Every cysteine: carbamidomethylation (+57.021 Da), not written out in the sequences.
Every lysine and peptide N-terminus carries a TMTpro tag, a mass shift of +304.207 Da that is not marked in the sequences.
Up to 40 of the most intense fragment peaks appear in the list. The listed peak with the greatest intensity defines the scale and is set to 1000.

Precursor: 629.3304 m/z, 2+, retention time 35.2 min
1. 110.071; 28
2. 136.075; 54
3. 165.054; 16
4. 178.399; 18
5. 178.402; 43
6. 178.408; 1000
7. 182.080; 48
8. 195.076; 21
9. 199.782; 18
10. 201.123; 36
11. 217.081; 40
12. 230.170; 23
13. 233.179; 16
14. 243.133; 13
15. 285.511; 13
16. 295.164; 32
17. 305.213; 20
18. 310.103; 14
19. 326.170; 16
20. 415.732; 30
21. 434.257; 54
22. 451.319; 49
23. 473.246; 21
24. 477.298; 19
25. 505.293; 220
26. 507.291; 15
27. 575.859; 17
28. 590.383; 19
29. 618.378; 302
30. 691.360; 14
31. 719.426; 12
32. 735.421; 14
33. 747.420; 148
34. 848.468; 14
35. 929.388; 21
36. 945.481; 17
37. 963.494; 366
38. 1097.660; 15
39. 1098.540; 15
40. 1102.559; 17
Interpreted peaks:
- y1 +Y, 182.080
- y2 +L, 295.164
- b1 +E, 434.257
- b2 +A, 505.293
- b3 +L, 618.378
- b4 +E, 747.420
- b5 +T, 848.468
- b6 +D, 963.494
- b6-H2O, 945.481
- a2, 477.298
- a3, 590.383
- a4, 719.426
- internal TD, 217.081
- internal LE, 243.133
- Y immonium, 136.075
- cleaved tag, 305.213
Proposed sequence: EALETDLY, probability 99%
Chemical formula: C50[13C]7H89N9[15N]2O20
Calculated mass: 1256.6461 Da
Mass error: +0.1 ppm
Share of listed intensity explained: 48%
Backbone bonds with an ion: 7 of 7
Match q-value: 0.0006
Source protein: DNA repair protein XRCC4 (XRCC4, Q13426)
Protein's organism: Homo sapiens
Measured neutral mass: 1256.646 Da
Specificity: one end was not made by the enzyme

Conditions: Source organism: Homo sapiens. Digestion was done with trypsin. Measured on Orbitrap Fusion Lumos (HCD).